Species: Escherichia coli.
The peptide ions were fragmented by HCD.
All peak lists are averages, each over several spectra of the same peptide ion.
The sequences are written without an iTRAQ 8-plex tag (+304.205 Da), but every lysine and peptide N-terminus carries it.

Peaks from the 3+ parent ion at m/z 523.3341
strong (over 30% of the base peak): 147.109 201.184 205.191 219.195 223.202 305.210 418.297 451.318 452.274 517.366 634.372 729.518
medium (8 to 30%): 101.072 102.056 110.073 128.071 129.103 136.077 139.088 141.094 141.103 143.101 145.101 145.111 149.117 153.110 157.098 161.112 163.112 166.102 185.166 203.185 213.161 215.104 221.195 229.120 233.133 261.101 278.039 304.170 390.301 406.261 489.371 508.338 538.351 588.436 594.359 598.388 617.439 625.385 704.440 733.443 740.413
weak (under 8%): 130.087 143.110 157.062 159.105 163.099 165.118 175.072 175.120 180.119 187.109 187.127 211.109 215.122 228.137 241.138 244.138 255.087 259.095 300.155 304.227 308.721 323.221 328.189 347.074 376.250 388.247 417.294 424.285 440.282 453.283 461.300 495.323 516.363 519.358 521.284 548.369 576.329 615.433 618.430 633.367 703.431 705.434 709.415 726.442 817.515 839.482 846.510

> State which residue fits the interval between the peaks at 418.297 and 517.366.
For a gap of 99.069, the match is valine (V), with residue mass 99.068.

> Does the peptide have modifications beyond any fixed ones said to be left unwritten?
No, nothing to report.

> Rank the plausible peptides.
LVVLVDSSK, probability 0.99

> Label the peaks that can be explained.
451.318 [y1] | 538.351 [y2] | 625.385 [y3] | 740.413 [y4] | 839.482 [y5] | 418.297 [b1] | 517.366 [b2] | 729.518 [b4] | 390.301 [a1] | 489.371 [a2] | 588.436 [a3] | 328.189 [int. LVD] | 305.210 [tag ion]

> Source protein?
HTH-type transcriptional regulator UlaR (ulaR, P0A9W0), residues 201 to 209.

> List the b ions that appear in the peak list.
b1, b2 and b4.